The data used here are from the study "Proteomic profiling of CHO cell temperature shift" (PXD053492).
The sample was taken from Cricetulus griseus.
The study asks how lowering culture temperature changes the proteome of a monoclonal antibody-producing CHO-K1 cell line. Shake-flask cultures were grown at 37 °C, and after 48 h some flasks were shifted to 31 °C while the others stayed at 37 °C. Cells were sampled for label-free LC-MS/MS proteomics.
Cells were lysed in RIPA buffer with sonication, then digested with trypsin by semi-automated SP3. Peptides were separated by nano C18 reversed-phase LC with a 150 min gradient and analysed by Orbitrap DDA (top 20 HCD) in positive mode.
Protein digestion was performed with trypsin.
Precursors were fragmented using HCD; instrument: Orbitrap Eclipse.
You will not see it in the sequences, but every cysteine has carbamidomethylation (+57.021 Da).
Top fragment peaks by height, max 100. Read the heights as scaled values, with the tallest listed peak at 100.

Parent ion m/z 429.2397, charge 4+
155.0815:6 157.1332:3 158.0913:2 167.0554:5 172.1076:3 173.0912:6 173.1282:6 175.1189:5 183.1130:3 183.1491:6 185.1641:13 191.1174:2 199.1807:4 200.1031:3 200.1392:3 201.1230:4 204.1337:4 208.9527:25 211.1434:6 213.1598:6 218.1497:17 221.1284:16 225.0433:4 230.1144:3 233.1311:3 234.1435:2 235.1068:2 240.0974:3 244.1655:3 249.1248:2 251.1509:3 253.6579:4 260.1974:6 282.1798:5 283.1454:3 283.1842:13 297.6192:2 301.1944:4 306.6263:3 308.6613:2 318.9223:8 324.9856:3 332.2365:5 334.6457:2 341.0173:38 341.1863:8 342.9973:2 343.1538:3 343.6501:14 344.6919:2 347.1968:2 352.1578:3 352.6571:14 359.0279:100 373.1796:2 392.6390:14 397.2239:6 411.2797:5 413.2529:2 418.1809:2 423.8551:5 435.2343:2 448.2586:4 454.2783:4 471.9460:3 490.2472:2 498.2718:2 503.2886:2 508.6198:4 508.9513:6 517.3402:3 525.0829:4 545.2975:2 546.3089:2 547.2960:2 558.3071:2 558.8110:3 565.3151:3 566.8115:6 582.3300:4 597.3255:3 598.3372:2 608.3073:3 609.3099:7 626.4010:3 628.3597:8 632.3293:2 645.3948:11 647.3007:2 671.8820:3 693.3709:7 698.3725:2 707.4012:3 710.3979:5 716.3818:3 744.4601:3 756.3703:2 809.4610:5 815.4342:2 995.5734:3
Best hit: ATQAPLHSVVQQLHGK
Confidence: 90%
Close rivals: none found
PTMs: none; Error: -1.5 ppm; Backbone bonds with an ion: 10 of 15; Precursor neutral mass: 1712.930 Da; Residues whose order the peaks leave open: A1-T2, P5-L6, S8-V9, L13-H14, G15-K16
Identified fragments:
b2-18	155.0815
b2	173.0912
y2	204.1337
b3-18	283.1454
y12(3+)	448.2586
y4	454.2783
y13(3+)	471.9460
y10-17(2+)	558.3071
y10-17(2+) iso1	558.8110
y5-17	565.3151
b11(2+)	566.8115
b6	582.3300
y12(2+)	671.8820
y6-17	693.3709
y13(2+)	707.4012
y6	710.3979
y7	809.4610
y9	995.5734